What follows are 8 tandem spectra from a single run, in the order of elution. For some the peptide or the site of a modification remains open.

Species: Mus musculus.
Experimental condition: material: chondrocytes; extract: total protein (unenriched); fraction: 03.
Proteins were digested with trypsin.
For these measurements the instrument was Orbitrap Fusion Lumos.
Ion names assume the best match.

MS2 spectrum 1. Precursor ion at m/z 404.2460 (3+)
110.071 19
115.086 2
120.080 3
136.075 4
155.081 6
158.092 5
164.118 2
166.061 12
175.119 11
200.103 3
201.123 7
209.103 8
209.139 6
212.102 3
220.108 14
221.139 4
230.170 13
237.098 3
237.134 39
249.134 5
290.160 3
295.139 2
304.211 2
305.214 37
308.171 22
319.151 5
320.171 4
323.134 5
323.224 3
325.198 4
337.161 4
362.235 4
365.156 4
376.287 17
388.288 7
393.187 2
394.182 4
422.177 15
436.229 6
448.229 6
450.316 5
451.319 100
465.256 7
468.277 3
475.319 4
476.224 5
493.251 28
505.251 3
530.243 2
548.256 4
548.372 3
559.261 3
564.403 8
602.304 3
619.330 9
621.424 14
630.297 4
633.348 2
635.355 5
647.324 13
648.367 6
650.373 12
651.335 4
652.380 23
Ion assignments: 451.319 y1, 564.403 y2, 621.424 y3, 237.134 b2, 308.171 b3, 436.229 b4, 493.251 b5, 647.324 b7, 290.160 b3-18, 476.224 b5-17, 630.297 b7-17, 209.139 a2, 465.256 a5, 619.330 a7, 155.081 internal GP, 200.103 internal AQ, 209.103 internal HA, 212.102 internal GPG, 337.161 internal HAQ, 394.182 internal HAQG, 110.071 immonium H, 305.214 intact tag
Assignment: VHAQGPGLK[TMTpro]
Match probability: 0.99

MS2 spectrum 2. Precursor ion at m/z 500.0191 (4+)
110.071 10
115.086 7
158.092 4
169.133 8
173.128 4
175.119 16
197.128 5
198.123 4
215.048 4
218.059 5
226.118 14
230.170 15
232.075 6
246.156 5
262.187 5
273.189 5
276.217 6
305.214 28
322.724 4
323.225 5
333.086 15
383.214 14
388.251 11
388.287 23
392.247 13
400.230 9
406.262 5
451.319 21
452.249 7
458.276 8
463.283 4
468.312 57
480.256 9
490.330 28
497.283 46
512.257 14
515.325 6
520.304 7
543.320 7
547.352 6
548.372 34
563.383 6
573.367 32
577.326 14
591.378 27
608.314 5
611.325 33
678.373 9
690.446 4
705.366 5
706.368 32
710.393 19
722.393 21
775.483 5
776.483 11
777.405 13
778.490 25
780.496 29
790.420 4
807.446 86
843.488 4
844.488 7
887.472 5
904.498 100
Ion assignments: 175.119 y1, 246.156 y2, 383.214 y3, 512.257 y4, 611.325 y5, 710.393 y6, 807.446 y7, 904.498 y8, 490.330 b2, 591.378 b3, 690.446 b4, 608.314 b15(3+), 158.092 y1-17, 790.420 y7-17, 887.472 y8-17, 573.367 b3-18, 563.383 a3, 169.133 internal PV-28, 197.128 internal PV, 218.059 internal C[Carbamidomethyl]G, 232.075 internal AC[Carbamidomethyl], 333.086 internal C[Carbamidomethyl]GD, 110.071 immonium H, 305.214 intact tag
Assignment: [TMTpro]-KGTVAC[Carbamidomethyl]GDPPVVEHAR
Match probability: 0.85
Runners-up: K[TMTpro]GTVAC[Carbamidomethyl]GDPPVVEHAR (0.15)

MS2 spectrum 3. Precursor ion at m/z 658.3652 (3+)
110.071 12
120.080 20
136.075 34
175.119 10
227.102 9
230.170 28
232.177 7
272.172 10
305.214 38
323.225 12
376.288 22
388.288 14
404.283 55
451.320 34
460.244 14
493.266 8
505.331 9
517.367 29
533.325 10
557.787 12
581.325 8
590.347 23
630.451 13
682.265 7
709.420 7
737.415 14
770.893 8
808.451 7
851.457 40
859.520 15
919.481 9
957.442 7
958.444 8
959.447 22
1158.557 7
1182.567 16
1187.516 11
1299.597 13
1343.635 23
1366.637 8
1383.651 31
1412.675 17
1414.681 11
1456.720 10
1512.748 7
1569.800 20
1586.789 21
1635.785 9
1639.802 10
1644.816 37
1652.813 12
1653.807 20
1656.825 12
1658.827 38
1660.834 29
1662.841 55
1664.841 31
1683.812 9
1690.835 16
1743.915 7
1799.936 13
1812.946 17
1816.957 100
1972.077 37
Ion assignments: 451.320 y1, 493.266 y6(2+), 557.787 y7(2+), 1343.635 y10, 1456.720 y11, 1569.800 y12, 404.283 b1, 517.367 b2, 630.451 b3, 859.520 b6, 376.288 a1, 305.214 intact tag
Assignment: [TMTpro]-VLIGGDETPEGQK[TMTpro] with a sodium ion in place of a proton (+21.982 Da); the site is not settled
Match probability: 0.90

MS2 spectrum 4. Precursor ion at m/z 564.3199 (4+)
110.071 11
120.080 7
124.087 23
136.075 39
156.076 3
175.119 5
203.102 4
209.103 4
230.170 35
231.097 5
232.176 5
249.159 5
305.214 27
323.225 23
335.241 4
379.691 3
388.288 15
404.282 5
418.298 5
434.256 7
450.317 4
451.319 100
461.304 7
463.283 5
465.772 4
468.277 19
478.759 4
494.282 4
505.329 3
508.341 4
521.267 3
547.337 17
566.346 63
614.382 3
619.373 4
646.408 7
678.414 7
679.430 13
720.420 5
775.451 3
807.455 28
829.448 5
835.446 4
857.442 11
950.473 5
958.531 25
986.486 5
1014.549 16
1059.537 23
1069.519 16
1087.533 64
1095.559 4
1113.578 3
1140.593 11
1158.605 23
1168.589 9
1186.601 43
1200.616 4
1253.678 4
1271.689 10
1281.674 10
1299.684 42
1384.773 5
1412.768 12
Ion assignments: 451.319 y1, 566.346 y2, 679.430 y3, 835.446 b5, 950.473 b6, 1087.533 b7, 1186.601 b8, 1299.684 b9, 1412.768 b10, 1069.519 b7-18, 1168.589 b8-18, 1281.674 b9-18, 807.455 a5, 1059.537 a7, 1158.605 a8, 1271.689 a9, 1384.773 a10, 110.071 immonium H, 136.075 immonium Y, 305.214 intact tag
Assignment: [TMTpro]-TEVSNN[Deamidated]HVLIYLDK[TMTpro]
Match probability: 0.90
Runners-up: [TMTpro]-TEVSN[Deamidated]NHVLIYLDK[TMTpro] (0.05)

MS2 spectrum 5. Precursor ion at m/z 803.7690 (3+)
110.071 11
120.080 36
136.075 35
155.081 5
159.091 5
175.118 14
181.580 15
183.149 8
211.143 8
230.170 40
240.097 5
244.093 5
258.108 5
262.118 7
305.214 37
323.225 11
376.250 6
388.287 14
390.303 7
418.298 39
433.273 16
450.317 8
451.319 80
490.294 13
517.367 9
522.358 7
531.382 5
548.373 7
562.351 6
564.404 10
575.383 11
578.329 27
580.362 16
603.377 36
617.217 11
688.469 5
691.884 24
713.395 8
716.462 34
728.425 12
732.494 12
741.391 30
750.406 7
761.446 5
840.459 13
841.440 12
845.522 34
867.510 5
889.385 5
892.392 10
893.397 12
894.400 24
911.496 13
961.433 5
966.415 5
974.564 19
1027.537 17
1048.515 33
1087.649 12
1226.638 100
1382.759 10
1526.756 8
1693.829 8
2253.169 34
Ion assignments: 451.319 y1, 728.425 y3, 1027.537 y6, 1693.829 y12, 433.273 b1, 490.294 b2, 603.377 b3, 716.462 b4, 1382.759 b10, 575.383 a3, 688.469 a4, 120.080 immonium F, 136.075 immonium Y, 305.214 intact tag
Assignment: [TMTpro]-QGLLPLTFADPSDYNK[TMTpro] with a sodium ion in place of a proton (+21.982 Da) (unlocalised)
Match probability: 0.40

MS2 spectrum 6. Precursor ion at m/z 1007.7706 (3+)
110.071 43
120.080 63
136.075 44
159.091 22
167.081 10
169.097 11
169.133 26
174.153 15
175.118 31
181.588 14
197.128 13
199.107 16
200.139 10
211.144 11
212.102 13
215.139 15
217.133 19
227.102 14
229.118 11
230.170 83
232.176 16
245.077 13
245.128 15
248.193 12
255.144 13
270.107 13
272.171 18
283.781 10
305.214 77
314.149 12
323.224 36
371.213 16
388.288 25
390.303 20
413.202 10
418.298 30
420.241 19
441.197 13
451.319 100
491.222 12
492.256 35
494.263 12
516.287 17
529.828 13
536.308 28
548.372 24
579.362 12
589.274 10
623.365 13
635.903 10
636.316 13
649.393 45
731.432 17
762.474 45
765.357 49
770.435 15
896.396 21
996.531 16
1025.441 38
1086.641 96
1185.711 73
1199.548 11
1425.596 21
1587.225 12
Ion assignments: 175.118 y1, 272.171 y2, 492.256 y4, 420.241 b1, 636.316 b3, 765.357 b4, 896.396 b5, 1025.441 b6, 1425.596 b10, 255.144 y2-17, 1199.548 y11-64, 270.107 internal GDP, 120.080 immonium F, 136.075 immonium Y, 305.214 intact tag
Assignment: [TMTpro]-DSEEMEIDGDPFSAFGFSM[Oxidation]N[Deamidated]GYPR picked at isotope +2
Match probability: 0.90

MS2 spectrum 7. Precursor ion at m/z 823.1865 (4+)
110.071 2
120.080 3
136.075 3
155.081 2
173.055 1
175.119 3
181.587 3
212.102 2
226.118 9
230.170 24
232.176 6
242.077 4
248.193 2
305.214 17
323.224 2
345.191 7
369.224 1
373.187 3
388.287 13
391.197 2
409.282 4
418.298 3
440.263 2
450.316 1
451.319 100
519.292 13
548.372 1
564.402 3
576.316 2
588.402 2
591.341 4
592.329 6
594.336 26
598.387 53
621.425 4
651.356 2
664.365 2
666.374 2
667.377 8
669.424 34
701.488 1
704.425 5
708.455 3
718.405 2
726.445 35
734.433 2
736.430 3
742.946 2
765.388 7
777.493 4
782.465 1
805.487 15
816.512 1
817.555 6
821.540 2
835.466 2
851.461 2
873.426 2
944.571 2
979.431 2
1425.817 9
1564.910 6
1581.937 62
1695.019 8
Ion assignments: 451.319 y1, 564.402 y2, 621.425 y3, 708.455 y4, 821.540 y5, 591.341 b3, 704.425 b4, 851.461 b5, 305.214 intact tag
Assignment: [TMTpro]-GTQLM[Oxidation]NGTSMSSPNAC[Carbamidomethyl]GGIALVLSGLK[TMTpro] picked at isotope +1
Match probability: 0.60
Runners-up: [TMTpro]-GTQLMNGTSM[Oxidation]SSPNAC[Carbamidomethyl]GGIALVLSGLK[TMTpro] picked at isotope +1 (0.25); [TMTpro]-GTQLMNGTSMSSP[Oxidation]NAC[Carbamidomethyl]GGIALVLSGLK[TMTpro] picked at isotope +1 (0.05)

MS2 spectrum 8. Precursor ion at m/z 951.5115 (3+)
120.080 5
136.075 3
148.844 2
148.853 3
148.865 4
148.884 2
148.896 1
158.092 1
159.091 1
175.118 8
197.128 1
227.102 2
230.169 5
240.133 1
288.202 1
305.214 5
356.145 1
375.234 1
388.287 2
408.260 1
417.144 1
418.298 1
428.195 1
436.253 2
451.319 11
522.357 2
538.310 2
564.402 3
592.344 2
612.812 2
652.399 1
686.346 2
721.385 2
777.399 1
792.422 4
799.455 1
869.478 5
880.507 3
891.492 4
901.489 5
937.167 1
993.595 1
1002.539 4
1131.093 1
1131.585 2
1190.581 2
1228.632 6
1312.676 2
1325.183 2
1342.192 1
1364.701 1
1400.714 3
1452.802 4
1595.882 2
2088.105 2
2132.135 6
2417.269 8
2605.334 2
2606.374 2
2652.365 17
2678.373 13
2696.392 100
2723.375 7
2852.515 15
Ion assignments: 175.118 y1, 288.202 y2, 375.234 y3, 901.489 y8, 1002.539 y9, 1131.585 y10, 1228.632 y11, 1400.714 y13, 2132.135 y20, 1131.093 y21(2+), 2417.269 y23, 436.253 b1, 592.344 b3, 721.385 b4, 792.422 b5, 891.492 b6, 1452.802 b11, 158.092 y1-17, 408.260 a1, 2852.515 prec, 428.195 internal PAC[Carbamidomethyl]V, 305.214 intact tag
Assignment: [TMTpro]-MGVEAVIALLEATPETPAC[Carbamidomethyl]VVSLR with a sodium ion in place of a proton (+21.982 Da) (unlocalised)
Match probability: 0.90